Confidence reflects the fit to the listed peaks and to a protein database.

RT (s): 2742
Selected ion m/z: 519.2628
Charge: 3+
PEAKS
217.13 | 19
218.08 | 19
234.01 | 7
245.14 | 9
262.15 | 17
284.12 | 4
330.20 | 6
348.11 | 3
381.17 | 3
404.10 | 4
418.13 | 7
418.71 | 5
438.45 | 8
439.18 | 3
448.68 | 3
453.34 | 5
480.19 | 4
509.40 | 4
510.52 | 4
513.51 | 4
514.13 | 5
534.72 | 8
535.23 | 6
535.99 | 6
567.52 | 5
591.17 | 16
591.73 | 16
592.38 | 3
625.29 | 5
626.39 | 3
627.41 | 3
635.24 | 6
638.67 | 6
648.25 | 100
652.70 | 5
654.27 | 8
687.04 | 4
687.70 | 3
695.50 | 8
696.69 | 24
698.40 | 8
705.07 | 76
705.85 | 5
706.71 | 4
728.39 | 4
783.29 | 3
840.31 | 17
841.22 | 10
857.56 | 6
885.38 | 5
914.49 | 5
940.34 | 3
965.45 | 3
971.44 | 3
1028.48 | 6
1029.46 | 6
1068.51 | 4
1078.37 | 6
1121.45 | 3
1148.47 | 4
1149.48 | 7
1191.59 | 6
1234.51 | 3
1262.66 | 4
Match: FNLLREESEGYAK
Conf.: 99%
Molecular formula: C69H106N18O23 | Theoretical neutral mass: 1554.7678 Da | Error: -0.8 ppm | Bond coverage: 8 of 12 | Residues whose order the peaks leave open: R5-E6, S8-E9, Y11-K13
Assigned peaks:
* 245.14 = b2-NH3
* 262.15 = b2
* 381.17 = y3
* 438.45 = y4
* 534.72 = y9 2+
* 591.73 = y10 2+
* 648.25 = y11 2+
* 654.27 = y6
* 705.07 = y12 2+
* 783.29 = y7
* 1068.51 = y9

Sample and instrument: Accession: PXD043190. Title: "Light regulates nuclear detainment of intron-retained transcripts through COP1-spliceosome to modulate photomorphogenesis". Species: Arabidopsis thaliana. The sample: genotype: DCS6 overexpression (YFP tag); treatment: immunoprecipitation bait DCS6 (YFP tag). The peptides result from digestion with trypsin. Instrument: Orbitrap Fusion (fragmentation by HCD). The fragment scans are low resolution (about ±0.5 m/z).